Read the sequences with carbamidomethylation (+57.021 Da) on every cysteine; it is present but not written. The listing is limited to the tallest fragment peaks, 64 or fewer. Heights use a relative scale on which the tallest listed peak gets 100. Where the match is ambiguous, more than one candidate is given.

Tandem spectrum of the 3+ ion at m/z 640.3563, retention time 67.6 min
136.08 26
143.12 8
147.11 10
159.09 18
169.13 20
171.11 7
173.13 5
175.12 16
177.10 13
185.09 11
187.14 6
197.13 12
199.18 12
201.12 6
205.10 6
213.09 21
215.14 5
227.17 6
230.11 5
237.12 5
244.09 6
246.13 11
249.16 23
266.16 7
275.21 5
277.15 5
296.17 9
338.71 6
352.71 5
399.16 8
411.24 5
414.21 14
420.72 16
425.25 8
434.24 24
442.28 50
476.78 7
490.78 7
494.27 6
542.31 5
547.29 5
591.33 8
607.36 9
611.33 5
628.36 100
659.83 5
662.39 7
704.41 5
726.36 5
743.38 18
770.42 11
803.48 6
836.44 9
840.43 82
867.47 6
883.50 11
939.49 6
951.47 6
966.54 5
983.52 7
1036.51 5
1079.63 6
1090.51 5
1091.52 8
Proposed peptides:
1. YIHKLDLPVPDWPVAR | 99%
PTMs: none; Formula: C92H139N23O22; Error: +0.3 ppm; Explained intensity: 67%; Cleavages seen: 11 of 15; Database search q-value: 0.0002; Protein match: (S)-3-amino-2-methylpropionate transaminase (DPMN_032975, A0A9D4RIS5); Taxon: Dreissena polymorpha; Neutral mass: 1918.047 Da
Ions assigned:
immonium Y 136.08
int(VA-CO) 143.12
immonium W 159.09
int(PV-CO) 169.13
int(VA) 171.11
y1+ 175.12
int(PD-CO) 185.09
int(PV) 197.13
int(PD) 213.09
a2+ 249.16
int(HK) 266.16
b2+ 277.15
int(PDW) 399.16
b3+ 414.21
y7++ 420.72
y4-NH3+ 425.25
y4+ 442.28
b8++ 490.78
int(HKLD) 494.27
b4+ 542.31
y5-NH3+ 611.33
y5+ 628.36
y6-NH3+ 726.36
y6+ 743.38
b6+ 770.42
y7+ 840.43
b7+ 883.50
b9+ 1079.63

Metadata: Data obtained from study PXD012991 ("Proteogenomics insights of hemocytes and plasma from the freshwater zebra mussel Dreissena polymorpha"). Sampled organism(s): Dreissena polymorpha. enzyme=trypsin. The mass spectrometer used for acquisition was Q Exactive.